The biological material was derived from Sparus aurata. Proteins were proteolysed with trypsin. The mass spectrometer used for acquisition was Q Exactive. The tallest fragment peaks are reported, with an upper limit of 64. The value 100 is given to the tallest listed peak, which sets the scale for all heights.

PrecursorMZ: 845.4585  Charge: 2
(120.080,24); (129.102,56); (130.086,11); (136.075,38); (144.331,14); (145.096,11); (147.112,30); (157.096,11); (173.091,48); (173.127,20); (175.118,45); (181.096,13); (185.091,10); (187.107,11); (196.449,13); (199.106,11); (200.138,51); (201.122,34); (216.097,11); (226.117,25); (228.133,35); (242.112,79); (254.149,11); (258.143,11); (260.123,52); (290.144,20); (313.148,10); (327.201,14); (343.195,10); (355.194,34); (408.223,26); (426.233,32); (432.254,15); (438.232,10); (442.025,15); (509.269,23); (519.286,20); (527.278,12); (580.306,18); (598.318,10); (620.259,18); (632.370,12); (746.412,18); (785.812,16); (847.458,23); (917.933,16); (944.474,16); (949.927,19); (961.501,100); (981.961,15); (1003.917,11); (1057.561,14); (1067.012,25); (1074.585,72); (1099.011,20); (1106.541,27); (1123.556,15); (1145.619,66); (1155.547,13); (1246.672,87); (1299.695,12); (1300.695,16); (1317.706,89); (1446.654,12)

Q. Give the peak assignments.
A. 175.118 = y1 | 432.254 = y4 | 519.286 = y5 | 632.370 = y6 | 746.412 = y7 | 847.458 = y8 | 961.501 = y9 | 1074.585 = y10 | 1145.619 = y11 | 1246.672 = y12 | 1317.706 = y13 | 173.091 = b2 | 260.123 = b3 | 944.474 = y9-17 | 1057.561 = y10-17 | 1299.695 = y13-18 | 242.112 = b3-18 | 355.194 = b4-18 | 426.233 = b5-18 | 527.278 = b6-18 | 598.318 = b7-18 | 145.096 = a2 | 173.127 = SI-28 internal | 200.138 = LN-28 internal | 201.122 = SI internal | 216.097 = NT internal | 228.133 = LN internal | 258.143 = SGI internal | 343.195 = ASIA internal | 1300.695 = y13-18 isotope

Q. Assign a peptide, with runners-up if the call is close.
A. TASIATALNTNLSSGIR
Certainty: 99%

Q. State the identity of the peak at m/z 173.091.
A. At m/z 173.091: b2, corresponding to the first 2 residues (TA), charge 1+.